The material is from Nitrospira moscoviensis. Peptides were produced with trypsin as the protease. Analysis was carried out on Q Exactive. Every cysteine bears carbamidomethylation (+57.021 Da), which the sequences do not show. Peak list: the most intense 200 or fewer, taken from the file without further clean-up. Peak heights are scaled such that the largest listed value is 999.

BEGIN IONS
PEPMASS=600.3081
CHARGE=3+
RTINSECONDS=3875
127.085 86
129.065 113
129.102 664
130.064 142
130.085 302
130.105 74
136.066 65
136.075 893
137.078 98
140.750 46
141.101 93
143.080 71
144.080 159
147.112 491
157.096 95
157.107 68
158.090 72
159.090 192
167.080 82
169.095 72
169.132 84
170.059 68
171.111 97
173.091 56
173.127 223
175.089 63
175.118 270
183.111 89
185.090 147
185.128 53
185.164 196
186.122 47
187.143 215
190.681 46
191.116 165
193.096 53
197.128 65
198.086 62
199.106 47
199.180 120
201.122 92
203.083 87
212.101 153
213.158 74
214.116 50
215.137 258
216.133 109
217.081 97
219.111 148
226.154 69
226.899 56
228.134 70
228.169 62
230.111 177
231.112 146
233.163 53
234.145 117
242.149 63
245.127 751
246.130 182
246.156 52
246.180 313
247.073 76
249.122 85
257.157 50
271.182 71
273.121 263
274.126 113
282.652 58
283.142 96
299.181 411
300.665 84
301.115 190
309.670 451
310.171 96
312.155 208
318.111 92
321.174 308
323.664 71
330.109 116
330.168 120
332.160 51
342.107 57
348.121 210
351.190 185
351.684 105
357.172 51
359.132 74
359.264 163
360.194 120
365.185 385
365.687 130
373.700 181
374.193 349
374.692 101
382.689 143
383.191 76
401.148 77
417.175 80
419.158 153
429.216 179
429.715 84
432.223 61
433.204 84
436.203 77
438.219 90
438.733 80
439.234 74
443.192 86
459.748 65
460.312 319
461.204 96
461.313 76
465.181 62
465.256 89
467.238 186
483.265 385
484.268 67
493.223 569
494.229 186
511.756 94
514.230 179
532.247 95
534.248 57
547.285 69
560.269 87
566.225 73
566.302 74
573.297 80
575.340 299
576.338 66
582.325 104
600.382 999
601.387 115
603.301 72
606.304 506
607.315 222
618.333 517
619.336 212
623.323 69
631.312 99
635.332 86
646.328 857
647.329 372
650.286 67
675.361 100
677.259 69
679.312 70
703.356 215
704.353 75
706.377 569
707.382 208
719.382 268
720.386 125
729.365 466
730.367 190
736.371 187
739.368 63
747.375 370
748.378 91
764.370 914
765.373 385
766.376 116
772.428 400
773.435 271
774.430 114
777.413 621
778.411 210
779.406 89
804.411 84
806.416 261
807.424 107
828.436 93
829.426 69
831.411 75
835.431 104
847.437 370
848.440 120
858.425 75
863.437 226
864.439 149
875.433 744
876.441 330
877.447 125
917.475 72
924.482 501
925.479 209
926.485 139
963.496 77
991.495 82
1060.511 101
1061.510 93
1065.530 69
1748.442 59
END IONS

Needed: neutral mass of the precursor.
Applying (m/z − 1.00728) × 3 yields 1797.902 Da.

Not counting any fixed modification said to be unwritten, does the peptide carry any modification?
No.

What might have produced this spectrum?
{"AARPSYTQFAMDTLVK": 0.99}

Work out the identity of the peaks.
147.112 [y1] | 246.180 [y2] | 359.264 [y3] | 460.312 [y4] | 575.340 [y5] | 706.377 [y6] | 777.413 [y7] | 924.482 [y8] | 143.080 [b2] | 299.181 [b3] | 483.265 [b5] | 646.328 [b6] | 323.664 [b6^2] | 747.375 [b7] | 374.193 [b7^2] | 875.433 [b8] | 438.219 [b8^2] | 511.756 [b9^2] | 129.102 [y1-H2O] | 130.085 [y1-NH3] | 228.169 [y2-H2O] | 465.256 [b5-H2O] | 729.365 [b7-H2O] | 365.185 [b7-H2O^2] | 429.216 [b8-H2O^2] | 618.333 [a6] | 719.382 [a7] | 847.437 [a8] | 318.111 [int. AMD] | 330.109 [int. MDT-H2O] | 348.121 [int. MDT] | 419.158 [int. AMDT] | 461.204 [int. MDTL] | 465.181 [int. FAMD] | 136.075 [imm. Y] | 130.105 [y1-H2O 13C] | 137.078 [imm. Y 13C] | 365.687 [b7-H2O^2 13C] | 374.692 [b7^2 13C] | 429.715 [b8-H2O^2 13C] | 461.313 [y4 13C] | 484.268 [b5 13C] | 619.336 [a6 13C] | 647.329 [b6 13C] | 707.382 [y6 13C] | 720.386 [a7 13C] | 730.367 [b7-H2O 13C] | 748.378 [b7 13C] | 778.411 [y7 13C] | 848.440 [a8 13C] | 876.441 [b8 13C] | 877.447 [b8 13C2] | 925.479 [y8 13C] | 926.485 [y8 13C2]
Looks chimeric with: YFRPAEVQSLLGDSSK (3+, m/z 599.64): 234.145 [y2] | 321.174 [y3] | 436.203 [y4] | 467.238 [b3] | 493.223 [y5] | 606.304 [y6] | 764.370 [b6] | 863.437 [b7] | 991.495 [b8]